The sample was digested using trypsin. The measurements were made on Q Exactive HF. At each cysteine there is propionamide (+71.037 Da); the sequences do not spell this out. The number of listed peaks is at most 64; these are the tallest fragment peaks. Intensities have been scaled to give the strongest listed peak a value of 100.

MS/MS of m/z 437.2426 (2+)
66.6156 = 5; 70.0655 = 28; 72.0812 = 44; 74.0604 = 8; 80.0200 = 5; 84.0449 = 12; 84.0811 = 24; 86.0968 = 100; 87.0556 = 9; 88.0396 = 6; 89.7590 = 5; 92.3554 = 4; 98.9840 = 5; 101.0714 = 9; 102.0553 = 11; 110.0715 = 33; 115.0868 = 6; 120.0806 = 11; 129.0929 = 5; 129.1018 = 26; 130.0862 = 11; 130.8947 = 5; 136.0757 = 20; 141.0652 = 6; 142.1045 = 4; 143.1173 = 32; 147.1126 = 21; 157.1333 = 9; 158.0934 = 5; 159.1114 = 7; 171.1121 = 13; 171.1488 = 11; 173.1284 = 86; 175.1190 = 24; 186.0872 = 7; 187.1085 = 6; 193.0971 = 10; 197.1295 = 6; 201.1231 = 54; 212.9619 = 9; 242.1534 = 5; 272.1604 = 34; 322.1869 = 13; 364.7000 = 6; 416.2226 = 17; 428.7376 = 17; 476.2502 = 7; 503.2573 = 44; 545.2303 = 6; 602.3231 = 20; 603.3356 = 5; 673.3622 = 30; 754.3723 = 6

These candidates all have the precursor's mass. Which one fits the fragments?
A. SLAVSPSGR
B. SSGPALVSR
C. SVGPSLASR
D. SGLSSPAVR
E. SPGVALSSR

The answer is A. Match counts for b and y ions: 7 for A, 1 for B, 2 for C, 1 for D and 1 for E.

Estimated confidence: near certain
Peak identities: {"70.0655": "Imm-P", "72.0812": "Imm-V", "86.0968": "Imm-L/I", "143.1173": "int(AV-CO)", "158.0934": "y_1-NH3+", "159.1114": "int(VS-CO)", "171.1121": "int(AV)", "173.1284": "a_2+", "175.1190": "y_1+", "187.1085": "int(VS)", "201.1231": "b_2+", "272.1604": "b_3+", "416.2226": "y_4+", "503.2573": "y_5+", "602.3231": "y_6+", "673.3622": "y_7+"}